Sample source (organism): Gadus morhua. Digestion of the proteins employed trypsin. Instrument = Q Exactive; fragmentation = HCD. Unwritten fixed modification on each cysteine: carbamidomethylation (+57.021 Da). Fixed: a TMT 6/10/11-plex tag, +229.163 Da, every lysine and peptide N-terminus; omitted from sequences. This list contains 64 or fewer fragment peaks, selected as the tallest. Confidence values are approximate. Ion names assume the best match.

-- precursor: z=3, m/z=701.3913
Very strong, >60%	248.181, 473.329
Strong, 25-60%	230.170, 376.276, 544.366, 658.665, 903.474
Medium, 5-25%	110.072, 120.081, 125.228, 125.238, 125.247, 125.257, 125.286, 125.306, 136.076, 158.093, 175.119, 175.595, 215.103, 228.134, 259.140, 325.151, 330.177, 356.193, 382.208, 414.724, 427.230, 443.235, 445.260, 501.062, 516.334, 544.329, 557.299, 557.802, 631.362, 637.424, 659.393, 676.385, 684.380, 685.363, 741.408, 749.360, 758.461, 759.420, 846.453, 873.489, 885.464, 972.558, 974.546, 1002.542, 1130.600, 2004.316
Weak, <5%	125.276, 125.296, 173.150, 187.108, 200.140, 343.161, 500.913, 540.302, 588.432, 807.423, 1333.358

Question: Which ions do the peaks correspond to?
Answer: y1 +K = 376.276; y2 +P = 473.329; y3 +A = 544.366; y4 +D = 659.393; y5 +V = 758.461; y6 +D = 873.489; y7 +V = 972.558; b2 +SQ = 445.260; b3 +V = 544.329; b4 +S = 631.362; b5 +Q = 759.420; b6 +S = 846.453; b7 +G = 903.474; b8 +V = 1002.542; b9 +Q = 1130.600; b5-H2O = 741.408; b7-H2O = 885.464; a3 = 516.334; a8 = 974.546; int VS = 187.108; int QV-CO = 200.140; int VD = 215.103; int QV = 228.134; int QVD = 343.161; whole tag = 230.170

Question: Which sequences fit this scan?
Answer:
  SQVSQSGVQVDVDAPK	99%

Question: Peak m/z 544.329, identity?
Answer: m/z 544.329 = b3; the first 3 residues (SQV), charge 1+.

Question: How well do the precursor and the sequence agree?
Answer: Calculated m/z: 701.3880; error: +4.7 ppm.

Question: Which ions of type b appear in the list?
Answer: b2, b3, b4, b5, b6, b7, b8 and b9.

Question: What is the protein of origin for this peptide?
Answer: Keratin 18a, tandem duplicate 1 (LOC115539991, A0A8C4YVX1), residues 246 to 261.